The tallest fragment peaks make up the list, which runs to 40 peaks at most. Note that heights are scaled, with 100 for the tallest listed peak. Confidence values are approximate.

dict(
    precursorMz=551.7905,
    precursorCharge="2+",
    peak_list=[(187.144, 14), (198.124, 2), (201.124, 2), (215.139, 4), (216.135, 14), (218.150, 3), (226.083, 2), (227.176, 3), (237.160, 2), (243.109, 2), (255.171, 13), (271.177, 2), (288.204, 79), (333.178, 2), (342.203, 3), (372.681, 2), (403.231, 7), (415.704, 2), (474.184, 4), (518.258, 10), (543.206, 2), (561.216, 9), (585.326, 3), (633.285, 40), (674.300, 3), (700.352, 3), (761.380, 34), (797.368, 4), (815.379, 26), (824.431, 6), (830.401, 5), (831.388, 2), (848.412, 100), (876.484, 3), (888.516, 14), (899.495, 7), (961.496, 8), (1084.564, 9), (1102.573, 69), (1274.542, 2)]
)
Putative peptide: [Formyl]-IISKDDDLR
P(correct): 80%
Could also be: anything else [20%]
Explained peaks: internal-SK-H2O 198.124, internal-IS 201.124, internal-SK 216.135, a2 227.176, b2-H2O 237.160, b2 255.171, y2-NH3 271.177, y2 288.204, b3 342.203, y6-NH3²⁺ 372.681, y3 403.231, y7-H2O²⁺ 415.704, internal-KDDD 474.184, y4 518.258, b5 585.326, y5 633.285, b6 700.352, y6 761.380, b7-H2O 797.368, b7 815.379, y7-H2O 830.401, y7-NH3 831.388, y7 848.412, y8 961.496, prec 1102.573

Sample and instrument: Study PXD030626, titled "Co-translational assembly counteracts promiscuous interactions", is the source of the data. This one is from Saccharomyces cerevisiae. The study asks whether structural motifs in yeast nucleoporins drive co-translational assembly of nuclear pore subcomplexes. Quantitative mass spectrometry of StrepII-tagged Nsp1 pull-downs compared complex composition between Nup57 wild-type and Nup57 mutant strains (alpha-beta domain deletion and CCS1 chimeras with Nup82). Strep-Tactin affinity pull-down eluates reduced (TCEP), alkylated (IAA), S-trap tryptic digestion, OASIS desalting; nano-LC C18 (50 cm) 90 min gradient, data-dependent HCD on Orbitrap Fusion Lumos. The sample: material: affinity pull-down eluate. Peptides were generated by digestion with trypsin. Instrument of acquisition: Orbitrap Fusion Lumos. Processing: isotope clusters collapsed and converted to charge 1; other peaks left as measured.